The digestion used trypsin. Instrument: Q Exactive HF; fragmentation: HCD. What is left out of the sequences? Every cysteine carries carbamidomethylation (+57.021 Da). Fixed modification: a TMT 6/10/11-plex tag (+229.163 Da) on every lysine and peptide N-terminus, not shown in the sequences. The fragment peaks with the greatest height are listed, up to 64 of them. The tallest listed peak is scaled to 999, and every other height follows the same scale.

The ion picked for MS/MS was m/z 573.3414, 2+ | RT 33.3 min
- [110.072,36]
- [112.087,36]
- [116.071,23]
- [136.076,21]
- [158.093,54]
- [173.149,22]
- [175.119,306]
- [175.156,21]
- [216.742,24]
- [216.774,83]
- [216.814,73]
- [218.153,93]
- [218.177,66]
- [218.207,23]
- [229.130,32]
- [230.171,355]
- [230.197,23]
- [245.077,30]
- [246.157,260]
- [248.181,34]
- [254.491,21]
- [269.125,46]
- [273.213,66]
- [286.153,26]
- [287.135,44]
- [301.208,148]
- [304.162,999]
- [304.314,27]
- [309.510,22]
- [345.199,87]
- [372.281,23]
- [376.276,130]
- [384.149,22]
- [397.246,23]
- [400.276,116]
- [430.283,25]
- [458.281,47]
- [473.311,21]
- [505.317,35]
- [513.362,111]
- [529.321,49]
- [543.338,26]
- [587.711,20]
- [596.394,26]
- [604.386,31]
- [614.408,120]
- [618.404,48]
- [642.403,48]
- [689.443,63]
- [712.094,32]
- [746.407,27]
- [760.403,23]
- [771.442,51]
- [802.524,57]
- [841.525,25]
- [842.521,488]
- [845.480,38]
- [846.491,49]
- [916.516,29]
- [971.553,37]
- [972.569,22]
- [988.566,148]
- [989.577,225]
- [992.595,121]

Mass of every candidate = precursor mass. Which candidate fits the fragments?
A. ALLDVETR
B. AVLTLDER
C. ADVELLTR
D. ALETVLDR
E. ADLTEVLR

B, i.e. AVLTLDER. Matched b and y ions stand at 5 for A, 9 for B, 4 for C, 5 for D and 5 for E.

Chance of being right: 98%
Peak identities:
175.12: y1
304.16: y2
746.41: y6
845.48: y7
301.21: b1
400.28: b2
513.36: b3
614.41: b4
842.52: b6
158.09: y1-NH3
286.15: y2-H2O
287.14: y2-NH3
596.39: b4-H2O
273.21: a1
372.28: a2
245.08: internal DE
112.09: R-NH3 immonium
230.17: whole tag